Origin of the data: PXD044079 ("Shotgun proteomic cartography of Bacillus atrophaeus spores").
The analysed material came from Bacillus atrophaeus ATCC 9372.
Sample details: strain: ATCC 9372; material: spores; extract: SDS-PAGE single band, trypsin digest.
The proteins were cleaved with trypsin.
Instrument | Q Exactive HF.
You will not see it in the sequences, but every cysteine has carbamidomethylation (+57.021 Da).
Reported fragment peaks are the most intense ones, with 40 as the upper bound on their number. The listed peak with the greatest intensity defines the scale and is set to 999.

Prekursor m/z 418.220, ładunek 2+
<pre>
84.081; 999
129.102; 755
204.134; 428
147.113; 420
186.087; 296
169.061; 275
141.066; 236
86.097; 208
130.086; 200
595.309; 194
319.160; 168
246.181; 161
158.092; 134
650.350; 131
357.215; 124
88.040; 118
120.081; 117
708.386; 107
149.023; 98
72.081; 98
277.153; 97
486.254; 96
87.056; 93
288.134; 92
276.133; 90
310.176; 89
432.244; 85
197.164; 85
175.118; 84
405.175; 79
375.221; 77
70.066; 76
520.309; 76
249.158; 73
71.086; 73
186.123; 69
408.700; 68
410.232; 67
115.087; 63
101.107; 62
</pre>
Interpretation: ANFQEVK
Probability correct: 0.99
Runners-up: n/a
Molecular formula: C37H58N10O12; Share of listed intensity explained: 60%; Backbone bonds with an ion: 4 of 6; Protein: Serine--tRNA ligase (serS, A0ABM5M3A6); Residues: 9-15; Taxon: Bacillus atrophaeus; Measured neutral mass: 834.425 Da; Order taken from the database: A1-N2, F3-Q4
Identified fragments:
m/z 147.113: y1
m/z 246.181: y2
m/z 375.221: y3
m/z 650.350: y5
m/z 186.087: b2
m/z 129.102: y1-H2O
m/z 130.086: y1-NH3
m/z 357.215: y3-H2O
m/z 486.254: y4-NH3
m/z 169.061: b2-NH3
m/z 158.092: a2
m/z 405.175: internal FQE
m/z 72.081: immonium V
m/z 84.081: immonium K-NH3
m/z 87.056: immonium N
m/z 101.107: immonium K
m/z 120.081: immonium F